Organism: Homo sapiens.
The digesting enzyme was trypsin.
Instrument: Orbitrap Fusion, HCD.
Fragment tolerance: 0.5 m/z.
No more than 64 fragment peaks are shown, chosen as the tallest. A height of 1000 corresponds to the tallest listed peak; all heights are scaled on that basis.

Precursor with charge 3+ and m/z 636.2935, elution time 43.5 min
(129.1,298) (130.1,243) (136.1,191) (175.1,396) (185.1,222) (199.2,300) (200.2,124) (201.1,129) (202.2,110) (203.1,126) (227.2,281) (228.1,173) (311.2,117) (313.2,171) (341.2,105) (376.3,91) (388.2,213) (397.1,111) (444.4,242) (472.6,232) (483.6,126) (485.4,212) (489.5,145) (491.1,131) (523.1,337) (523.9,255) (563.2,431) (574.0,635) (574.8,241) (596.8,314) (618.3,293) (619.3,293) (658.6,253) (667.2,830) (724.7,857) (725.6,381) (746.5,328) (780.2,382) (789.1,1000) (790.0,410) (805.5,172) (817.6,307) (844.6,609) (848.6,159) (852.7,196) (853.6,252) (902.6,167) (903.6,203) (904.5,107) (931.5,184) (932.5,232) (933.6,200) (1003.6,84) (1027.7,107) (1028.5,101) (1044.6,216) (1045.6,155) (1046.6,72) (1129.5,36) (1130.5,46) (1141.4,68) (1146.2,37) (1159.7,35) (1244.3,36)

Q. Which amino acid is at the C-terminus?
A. R = arginine.

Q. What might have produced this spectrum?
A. DSQEDWTTFTHDRIR [confident]

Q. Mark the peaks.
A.
  175.1 y1
  185.1 b2-H2O
  203.1 b2
  313.2 b3-H2O
  444.4 y3
  483.6 y11^3+
  523.1 y8^2+
  574.0 y9^2+
  667.2 y10^2+
  724.7 y11^2+
  789.1 y12^2+
  852.7 y13^2+
  1129.5 y9-NH3